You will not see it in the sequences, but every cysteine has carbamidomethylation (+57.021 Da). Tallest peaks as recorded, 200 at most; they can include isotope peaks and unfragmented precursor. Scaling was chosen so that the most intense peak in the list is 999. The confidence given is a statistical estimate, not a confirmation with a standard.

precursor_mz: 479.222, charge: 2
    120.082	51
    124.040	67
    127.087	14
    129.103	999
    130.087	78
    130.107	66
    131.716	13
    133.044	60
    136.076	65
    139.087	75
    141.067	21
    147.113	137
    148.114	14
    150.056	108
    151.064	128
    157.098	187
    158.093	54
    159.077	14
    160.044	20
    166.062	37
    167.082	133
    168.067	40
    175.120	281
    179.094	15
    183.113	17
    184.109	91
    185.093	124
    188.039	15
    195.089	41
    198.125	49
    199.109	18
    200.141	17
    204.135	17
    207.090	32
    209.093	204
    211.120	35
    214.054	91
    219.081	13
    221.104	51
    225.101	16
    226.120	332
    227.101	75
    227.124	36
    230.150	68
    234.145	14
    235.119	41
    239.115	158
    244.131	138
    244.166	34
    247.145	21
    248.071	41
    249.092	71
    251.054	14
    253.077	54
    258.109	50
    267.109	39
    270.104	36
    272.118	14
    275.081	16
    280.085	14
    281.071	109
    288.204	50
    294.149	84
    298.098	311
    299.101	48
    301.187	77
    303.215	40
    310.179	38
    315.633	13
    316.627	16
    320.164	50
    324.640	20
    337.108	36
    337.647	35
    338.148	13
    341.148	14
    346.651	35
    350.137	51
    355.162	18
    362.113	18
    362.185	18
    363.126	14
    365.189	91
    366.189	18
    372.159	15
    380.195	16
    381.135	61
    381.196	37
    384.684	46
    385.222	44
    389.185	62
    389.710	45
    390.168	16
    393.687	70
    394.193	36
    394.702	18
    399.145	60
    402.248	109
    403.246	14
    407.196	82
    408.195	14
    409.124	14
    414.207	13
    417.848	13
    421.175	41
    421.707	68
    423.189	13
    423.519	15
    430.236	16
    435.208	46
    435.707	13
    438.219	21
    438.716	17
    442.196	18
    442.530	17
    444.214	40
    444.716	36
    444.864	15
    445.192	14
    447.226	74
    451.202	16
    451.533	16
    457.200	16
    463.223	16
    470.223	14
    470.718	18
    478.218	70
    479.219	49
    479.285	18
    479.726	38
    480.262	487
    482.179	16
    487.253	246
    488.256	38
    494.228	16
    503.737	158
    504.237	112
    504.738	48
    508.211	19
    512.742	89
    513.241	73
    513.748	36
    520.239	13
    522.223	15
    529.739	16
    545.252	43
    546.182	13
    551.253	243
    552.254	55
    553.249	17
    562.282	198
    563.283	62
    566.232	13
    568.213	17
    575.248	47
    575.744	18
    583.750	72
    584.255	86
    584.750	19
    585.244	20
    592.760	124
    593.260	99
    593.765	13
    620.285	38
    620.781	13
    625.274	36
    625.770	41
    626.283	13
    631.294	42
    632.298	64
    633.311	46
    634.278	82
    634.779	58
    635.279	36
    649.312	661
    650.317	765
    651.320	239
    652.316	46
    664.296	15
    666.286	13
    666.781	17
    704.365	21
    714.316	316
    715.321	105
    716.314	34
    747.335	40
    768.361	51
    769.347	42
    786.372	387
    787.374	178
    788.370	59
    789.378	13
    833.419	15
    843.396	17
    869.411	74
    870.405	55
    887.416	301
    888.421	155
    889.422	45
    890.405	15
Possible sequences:
1. DKYGEAM(ox)K	0.99
Cleavages seen: 7 of 7
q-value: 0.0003
Observed mass: 956.429 Da
Stretches of unproven order: none
Fragment annotation: 147.113 -> y1, 294.149 -> y2, 365.189 -> y3, 494.228 -> y4, 551.253 -> y5, 714.316 -> y6, 421.707 -> y7++, 244.131 -> b2, 407.196 -> b3, 664.296 -> b6, 129.103 -> y1-H2O, 130.087 -> y1-NH3, 230.150 -> y2-CH4SO, 301.187 -> y3-CH4SO, 487.253 -> y5-CH4SO, 650.317 -> y6-CH4SO, 389.710 -> y7-CH4SO++, 226.120 -> b2-H2O, 227.101 -> b2-NH3, 389.185 -> b3-H2O, 390.168 -> b3-NH3, 575.248 -> b5-H2O, 747.335 -> b7-CH4SO, 447.226 -> prec-CH4SO++, 470.223 -> prec-H2O++, 470.718 -> prec-NH3++, 136.076 -> Y immonium, 130.107 -> y1-H2O iso1, 227.124 -> b2-H2O iso1, 366.189 -> y3 iso1, 488.256 -> y5-CH4SO iso1, 552.254 -> y5 iso1, 651.320 -> y6-CH4SO iso1, 715.321 -> y6 iso1

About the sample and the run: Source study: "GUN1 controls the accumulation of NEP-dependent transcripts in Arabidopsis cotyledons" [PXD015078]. The sample was taken from Arabidopsis thaliana. The sample: strain: Col-0; genotype: wild type; material: seedlings (cotyledons); treatment: none (no lincomycin); time: 6 days after sowing; extract: soluble protein fraction. The proteins had been digested by trypsin. What were the spectra measured on? Q Exactive.